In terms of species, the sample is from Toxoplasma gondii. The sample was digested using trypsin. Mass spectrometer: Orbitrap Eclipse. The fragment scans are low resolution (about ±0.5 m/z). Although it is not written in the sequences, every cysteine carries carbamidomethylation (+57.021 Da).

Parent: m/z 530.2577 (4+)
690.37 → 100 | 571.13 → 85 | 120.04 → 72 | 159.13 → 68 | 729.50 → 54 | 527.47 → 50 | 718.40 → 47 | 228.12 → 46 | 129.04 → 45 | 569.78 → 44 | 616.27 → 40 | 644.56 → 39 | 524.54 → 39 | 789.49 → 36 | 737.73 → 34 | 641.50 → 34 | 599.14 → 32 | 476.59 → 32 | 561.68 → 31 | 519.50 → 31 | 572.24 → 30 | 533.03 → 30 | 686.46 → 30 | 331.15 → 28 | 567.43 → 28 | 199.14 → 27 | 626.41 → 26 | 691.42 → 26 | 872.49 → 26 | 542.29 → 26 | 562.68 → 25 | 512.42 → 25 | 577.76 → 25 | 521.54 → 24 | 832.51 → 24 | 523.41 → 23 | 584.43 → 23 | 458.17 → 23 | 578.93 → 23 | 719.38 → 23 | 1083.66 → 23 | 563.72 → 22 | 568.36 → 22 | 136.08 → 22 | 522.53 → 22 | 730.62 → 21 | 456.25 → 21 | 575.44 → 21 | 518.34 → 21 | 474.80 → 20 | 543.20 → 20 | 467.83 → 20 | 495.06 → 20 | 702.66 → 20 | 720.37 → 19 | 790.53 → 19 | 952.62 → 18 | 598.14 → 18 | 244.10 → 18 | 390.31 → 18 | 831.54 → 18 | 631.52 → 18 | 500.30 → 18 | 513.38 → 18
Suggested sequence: AKGDAGAFLM[Oxidation]STYVYHNTR
Conf.: secure, 99%
Other possibilities: none
Elemental formula: C93H140N26O29S | Monoisotopic mass: 2117.0000 Da | Cleavages seen: 8 of 18 | From protein: Inositol polyphosphate-related phosphatase domain-containing protein (TGME49_202200, S8GNW3) | Location: 751-769 | Taxon: Toxoplasma gondii | Measured neutral mass: 2117.002 Da
Fragment assignments:
y3 390.31
y5 690.37
y6 789.49
y7 952.62
y10 2+ 644.56
b3 2+ 129.04
b6 500.30
b8 718.40
b9 831.54
y4 or y8 2+ 527.47
y9 2+ or b7 571.13
imm F 120.04
imm Y 136.08
y5 M+1 691.42
b8 M+1 719.38
y6 M+1 790.53